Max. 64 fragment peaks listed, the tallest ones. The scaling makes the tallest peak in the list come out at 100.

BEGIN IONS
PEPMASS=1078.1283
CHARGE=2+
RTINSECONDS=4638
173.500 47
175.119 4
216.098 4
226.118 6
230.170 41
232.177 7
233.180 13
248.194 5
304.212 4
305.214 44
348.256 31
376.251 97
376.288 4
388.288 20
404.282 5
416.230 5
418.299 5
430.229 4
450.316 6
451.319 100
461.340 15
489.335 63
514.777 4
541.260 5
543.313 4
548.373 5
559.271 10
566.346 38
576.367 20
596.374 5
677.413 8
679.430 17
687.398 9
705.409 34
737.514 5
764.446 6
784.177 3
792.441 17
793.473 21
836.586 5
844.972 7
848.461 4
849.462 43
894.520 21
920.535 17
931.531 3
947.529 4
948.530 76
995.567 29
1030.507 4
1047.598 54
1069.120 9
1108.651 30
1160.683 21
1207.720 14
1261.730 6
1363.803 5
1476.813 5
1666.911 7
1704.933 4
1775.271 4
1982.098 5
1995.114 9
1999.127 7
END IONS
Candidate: [TMTpro]-AISESGVVLTTNLDK[TMTpro]
Confidence: almost certain
Mods: a TMTpro tag on the N-terminus and a TMTpro tag on K15
Chemical formula: C82[13C]14H165N19[15N]4O31
Theoretical neutral mass: 2154.2393 Da
Error: +1.3 ppm
Backbone bonds with an ion: 14 of 14
Source protein: Carboxylesterase 1C (Ces1c, P10959)
Protein positions: 243-257
Protein's organism: Rattus norvegicus
Precursor neutral mass: 2154.242 Da
Peak annotations: 216.10 [int. TN], 305.21 [intact tag], 348.26 [a1], 376.25 [b1], 430.23 [int. LTTN], 451.32 [y1], 461.34 [a2], 489.34 [b2], 548.37 [a3], 566.35 [y2], 576.37 [b3], 677.41 [a4], 679.43 [y3], 687.40 [b4-H2O], 705.41 [b4], 764.45 [a5], 792.44 [b5], 793.47 [y4], 849.46 [b6], 894.52 [y5], 920.54 [a7], 948.53 [b7], 995.57 [y6], 1047.60 [b8], 1069.12 [parent-H2O²⁺], 1108.65 [y7], 1160.68 [b9], 1207.72 [y8], 1261.73 [b10], 1363.80 [y10], 1476.81 [b12], 1666.91 [y13], 1704.93 [b14]

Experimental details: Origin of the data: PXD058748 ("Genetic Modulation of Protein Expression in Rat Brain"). The sample originates from Rattus norvegicus. Recorded for this sample: material: whole brain. Protease for the digest: trypsin. MS instrument: Orbitrap Fusion | fragmentation: HCD.